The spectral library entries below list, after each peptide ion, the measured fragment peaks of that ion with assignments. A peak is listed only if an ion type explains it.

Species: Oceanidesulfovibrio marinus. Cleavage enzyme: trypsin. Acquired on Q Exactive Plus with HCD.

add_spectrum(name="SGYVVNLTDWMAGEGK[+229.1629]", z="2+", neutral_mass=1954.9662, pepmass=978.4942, msms=[(136.076, 60, "Imm-Y"), (159.091, 4, "Imm-W"), (200.139, 4, "NL-CO internal"), (214.118, 10, "VN internal"), (228.134, 7, "NL internal"), (230.170, 33, "cleaved tag"), (235.144, 6, "YV-CO internal"), (263.139, 4, "YV internal"), (308.124, 100, "b3"), (313.186, 7, "VVN internal"), (320.160, 7, "GYV internal"), (327.202, 7, "VNL internal"), (376.275, 36, "y1"), (379.197, 25, "a4"), (389.182, 7, "b4-H2O"), (407.192, 56, "b4"), (433.297, 58, "y2"), (478.266, 8, "a5"), (488.248, 5, "b5-H2O"), (506.261, 17, "b5"), (562.339, 16, "y3"), (602.296, 5, "b6-H2O"), (603.277, 19, "b6-NH3"), (619.361, 75, "y4"), (620.303, 5, "b6"), (690.398, 82, "y5"), (716.363, 6, "b7-NH3"), (733.387, 14, "b7"), (821.439, 54, "y6"), (1007.518, 42, "y7"), (1122.545, 34, "y8"), (1205.586, 5, "y9-H2O"), (1223.592, 61, "y9"), (1336.676, 18, "y10"), (1433.695, 5, "y11-NH3"), (1450.721, 28, "y11"), (1549.790, 10, "y12")])
Match confidence: firm

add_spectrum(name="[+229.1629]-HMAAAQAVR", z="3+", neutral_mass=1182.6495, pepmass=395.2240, msms=[(101.071, 5, "Imm-Q"), (104.053, 49, "Imm-M"), (110.072, 43, "Imm-H"), (112.087, 6, "Imm-R-NH3"), (115.087, 7, "AA-CO internal"), (143.081, 4, "AA internal"), (143.118, 4, "AV-CO internal"), (158.092, 14, "y1-NH3"), (171.113, 2, "AV internal"), (175.090, 2, "MA-CO internal"), (175.119, 45, "y1"), (184.118, 8, "b1²⁺"), (200.103, 8, "AQ internal"), (203.085, 2, "MA internal"), (230.170, 22, "cleaved tag"), (249.638, 35, "b2²⁺"), (257.160, 4, "y2-NH3"), (271.140, 6, "AAQ internal"), (274.187, 5, "y2"), (285.157, 47, "b3²⁺"), (320.675, 20, "b4²⁺"), (328.198, 2, "y3-NH3"), (339.234, 10, "a1"), (345.224, 25, "y3"), (367.228, 100, "b1"), (420.223, 3, "b6²⁺"), (455.272, 3, "y4-H2O"), (456.255, 12, "y4-NH3"), (470.276, 2, "a2"), (473.283, 24, "y4"), (498.269, 22, "b2"), (544.320, 30, "y5"), (569.307, 16, "b3"), (598.332, 4, "y6-NH3"), (615.357, 31, "y6"), (640.342, 12, "b4"), (686.394, 11, "y7"), (711.380, 4, "b5")])
Match confidence: firm